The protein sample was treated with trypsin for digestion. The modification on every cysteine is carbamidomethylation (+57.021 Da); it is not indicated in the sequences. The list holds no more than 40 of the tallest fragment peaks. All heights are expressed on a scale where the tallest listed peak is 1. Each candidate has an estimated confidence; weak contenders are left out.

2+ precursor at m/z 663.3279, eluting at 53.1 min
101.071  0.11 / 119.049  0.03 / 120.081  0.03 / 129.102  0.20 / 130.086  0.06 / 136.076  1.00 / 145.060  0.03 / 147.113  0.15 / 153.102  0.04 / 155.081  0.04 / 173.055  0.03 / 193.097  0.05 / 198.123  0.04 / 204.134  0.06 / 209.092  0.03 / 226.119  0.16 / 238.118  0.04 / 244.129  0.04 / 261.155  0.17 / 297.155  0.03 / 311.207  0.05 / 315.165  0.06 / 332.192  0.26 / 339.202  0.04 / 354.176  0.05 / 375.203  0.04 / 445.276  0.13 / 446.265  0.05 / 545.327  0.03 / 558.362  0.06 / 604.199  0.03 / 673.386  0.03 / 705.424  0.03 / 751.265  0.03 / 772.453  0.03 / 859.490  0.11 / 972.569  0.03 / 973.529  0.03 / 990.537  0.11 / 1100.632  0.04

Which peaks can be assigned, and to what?
| m/z | ion |
|---|---|
| 147.11 | y1 +K |
| 261.16 | y2 +N |
| 332.19 | y3 +A |
| 445.28 | y4 +I |
| 558.36 | y5 +L |
| 705.42 | y6 +F |
| 990.54 | y9 +GNN |
| 173.06 | b2 +DG |
| 129.10 | y1-H2O |
| 130.09 | y1-NH3 |
| 244.13 | y2-NH3 |
| 315.17 | y3-NH3 |
| 604.20 | b6-NH3 |
| 751.27 | b7-NH3 |
| 145.06 | a2 |
| 375.20 | int(NFL) |
| 120.08 | imm F |
| 136.08 | imm Y |

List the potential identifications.
DGYGNNFLIANK, probability 0.99

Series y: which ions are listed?
y1, y2, y3, y4, y5, y6 and y9.

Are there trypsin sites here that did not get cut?
Count: 0.

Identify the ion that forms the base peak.
m/z 136.076 = imm Y; the immonium ion of tyrosine.